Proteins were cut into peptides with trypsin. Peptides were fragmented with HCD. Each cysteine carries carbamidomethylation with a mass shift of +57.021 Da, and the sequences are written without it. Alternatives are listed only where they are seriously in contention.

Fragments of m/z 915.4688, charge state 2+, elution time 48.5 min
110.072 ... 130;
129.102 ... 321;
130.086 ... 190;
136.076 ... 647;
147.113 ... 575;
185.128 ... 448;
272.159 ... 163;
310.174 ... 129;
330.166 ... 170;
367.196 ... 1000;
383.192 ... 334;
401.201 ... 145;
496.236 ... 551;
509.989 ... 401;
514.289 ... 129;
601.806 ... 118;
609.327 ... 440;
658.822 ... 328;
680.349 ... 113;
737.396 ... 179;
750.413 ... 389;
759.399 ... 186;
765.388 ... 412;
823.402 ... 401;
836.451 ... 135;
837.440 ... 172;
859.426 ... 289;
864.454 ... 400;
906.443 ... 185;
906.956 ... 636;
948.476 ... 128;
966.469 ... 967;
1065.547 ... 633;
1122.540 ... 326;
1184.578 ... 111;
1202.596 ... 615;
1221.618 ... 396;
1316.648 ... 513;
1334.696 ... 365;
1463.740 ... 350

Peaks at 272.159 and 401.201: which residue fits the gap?
Gap of 129.042 observed, consistent with residue mass 129.043 for glutamate (E).

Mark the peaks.
y1 +K	147.11
y2 +Y	310.17
y3 +G	367.20
y4 +E	496.24
y5 +L	609.33
y7 +EV	837.44
y8 +Q[+0.9840]	966.47
y9 +V	1065.55
y10 +H	1202.60
y10++	601.81
y11 +N	1316.65
y11++	658.82
y14++ +SEL	823.40
b2 +LA	185.13
b3 +S	272.16
b4 +E	401.20
b5 +L	514.29
b7 +NH	765.39
b8 +V	864.45
b10 +Q[+0.9840]E	1122.54
b11 +V	1221.62
b12 +L	1334.70
b13 +E	1463.74
y1-H2O	129.10
y1-NH3	130.09
y8-H2O	948.48
y10-H2O	1184.58
b4-H2O	383.19
a7	737.40
p-NH3++	906.96
int. SEL	330.17
imm(H)	110.07
imm(Y)	136.08

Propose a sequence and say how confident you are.
LASELNHVQ[+0.9840]EVLEGYK
Est. probability: 99%

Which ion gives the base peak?
m/z 367.196 = y3; the last 3 residues (GYK), charge 1+.

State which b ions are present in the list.
b2, b3, b4, b5, b7, b8, b10, b11, b12 and b13.

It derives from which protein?
Keratin, type II cuticular Hb3 (KRT83, P78385), residues 181 to 196 (shared; other genes: 4).

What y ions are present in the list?
y1, y2, y3, y4, y5, y7, y8, y9, y10, y11 and y14.